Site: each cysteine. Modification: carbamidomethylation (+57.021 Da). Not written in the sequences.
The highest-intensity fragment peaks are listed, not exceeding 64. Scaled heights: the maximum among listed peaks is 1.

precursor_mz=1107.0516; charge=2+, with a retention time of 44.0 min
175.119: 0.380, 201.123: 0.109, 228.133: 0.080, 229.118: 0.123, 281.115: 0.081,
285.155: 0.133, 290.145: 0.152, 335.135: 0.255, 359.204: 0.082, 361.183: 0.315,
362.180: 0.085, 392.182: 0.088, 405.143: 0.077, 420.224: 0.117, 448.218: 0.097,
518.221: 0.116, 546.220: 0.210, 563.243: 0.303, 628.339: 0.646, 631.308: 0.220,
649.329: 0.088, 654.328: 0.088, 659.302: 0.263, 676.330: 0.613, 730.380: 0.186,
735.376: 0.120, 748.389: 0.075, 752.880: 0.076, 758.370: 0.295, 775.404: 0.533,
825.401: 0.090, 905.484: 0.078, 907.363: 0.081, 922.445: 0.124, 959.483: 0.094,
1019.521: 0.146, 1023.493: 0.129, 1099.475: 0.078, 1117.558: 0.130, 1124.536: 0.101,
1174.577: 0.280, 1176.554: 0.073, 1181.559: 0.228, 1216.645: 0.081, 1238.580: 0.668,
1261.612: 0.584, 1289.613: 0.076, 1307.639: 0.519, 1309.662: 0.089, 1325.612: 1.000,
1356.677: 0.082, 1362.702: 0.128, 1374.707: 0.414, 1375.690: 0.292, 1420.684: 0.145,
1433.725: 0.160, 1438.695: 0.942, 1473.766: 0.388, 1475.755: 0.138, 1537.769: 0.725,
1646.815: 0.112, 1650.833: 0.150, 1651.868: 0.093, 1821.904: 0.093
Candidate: DLYGNIVLSGGTTM[+15.9949]FPGIADR
Probability: 0.99
PTMs: oxidation on M14 | Chemical formula: C97H153N25O32S | Calculated mass: 2212.0834 Da | Error: +2.4 ppm | Stretches of unproven order: D1-L2, G4-N5, P16-I18
Marked peaks: y1 175.12; y2 290.15; y3 361.18; y6 628.34; y8 922.45; y9 1023.49; y10 1124.54; y11 1181.56; y12 1238.58; y13 1325.61; y15 1537.77; y16 1650.83; y18 1821.90; b2 229.12; b3 392.18; b5 563.24; b6 676.33; b7 775.40; b14 1438.70; y11-CH4SO 1117.56; y12-CH4SO 1174.58; y13-CH4SO 1261.61; y14-CH4SO 1374.71; y15-CH4SO 1473.77; b5-NH3 546.22; b6-NH3 659.30; b7-NH3 758.37; b14-H2O 1420.68; a2 201.12; NI internal 228.13; GNI internal 285.16; YGN internal 335.14; LYGN internal 448.22

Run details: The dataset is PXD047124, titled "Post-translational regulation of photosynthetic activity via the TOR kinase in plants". The biological source of the sample is Nicotiana benthamiana. The peptides come from proteins digested with trypsin. The instrument in this experiment was Q Exactive; ions were fragmented by HCD.